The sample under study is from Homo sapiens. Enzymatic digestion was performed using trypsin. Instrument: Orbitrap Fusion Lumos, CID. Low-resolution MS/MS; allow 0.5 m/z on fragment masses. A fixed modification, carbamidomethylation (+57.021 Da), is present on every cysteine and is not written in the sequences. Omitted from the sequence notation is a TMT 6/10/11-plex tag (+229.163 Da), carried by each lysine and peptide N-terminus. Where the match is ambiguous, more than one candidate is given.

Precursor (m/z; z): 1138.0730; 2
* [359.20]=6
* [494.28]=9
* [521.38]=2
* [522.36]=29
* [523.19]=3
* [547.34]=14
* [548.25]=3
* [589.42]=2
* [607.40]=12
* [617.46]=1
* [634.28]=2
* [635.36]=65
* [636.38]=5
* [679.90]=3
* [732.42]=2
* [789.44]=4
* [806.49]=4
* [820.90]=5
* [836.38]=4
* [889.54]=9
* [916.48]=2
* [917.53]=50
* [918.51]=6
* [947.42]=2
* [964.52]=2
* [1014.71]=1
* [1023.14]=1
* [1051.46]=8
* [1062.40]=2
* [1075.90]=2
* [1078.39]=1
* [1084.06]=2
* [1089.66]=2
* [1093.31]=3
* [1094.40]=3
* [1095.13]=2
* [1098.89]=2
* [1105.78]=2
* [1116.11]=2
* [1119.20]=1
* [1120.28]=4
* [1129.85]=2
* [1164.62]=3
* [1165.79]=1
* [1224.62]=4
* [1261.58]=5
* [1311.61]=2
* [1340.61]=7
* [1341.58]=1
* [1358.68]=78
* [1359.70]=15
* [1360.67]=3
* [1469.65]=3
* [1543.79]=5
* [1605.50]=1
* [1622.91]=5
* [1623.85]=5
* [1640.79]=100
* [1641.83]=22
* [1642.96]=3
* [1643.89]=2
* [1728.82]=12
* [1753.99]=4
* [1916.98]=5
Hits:
#1 EYIPGQPPLSQSSDSSPTR - 98%
Theoretical neutral mass: 2274.1331 Da; Precursor error: -0.7 ppm; Cleavages seen: 11 of 18; From protein: Bifunctional glutamate/proline--tRNA ligase (EPRS1, P07814); Residues: 871-889; Species: Homo sapiens; Stretches of unproven order: S10-Q11, S12-D14, S15-R19
Annotation: y16 (1640.79), y13 (1358.68), b3 (635.36), b6 (917.53), b2 (522.36), y16 M+1 (1641.83), y13 M+1 (1359.70), y5 (547.34), b14 (1728.82), a3 (607.40), a6 (889.54), a2 (494.28), y10 (1051.46), y13-H2O (1340.61), b1 (359.20), b6 M+1 (918.51), y16(2+) (820.90), y16-NH3 (1623.85), y15 (1543.79), y12 (1261.58), b3 M+1 (636.38), y18 (1916.98), y16-H2O (1622.91), y17 (1753.99), b9 (1224.62), y8 (836.38), b5 (789.44), y11 (1164.62), b2 M+1 (523.19), y13(2+) (679.90), y5 M+1 (548.25), y14-NH3 (1469.65), y11 M+1 (1165.79)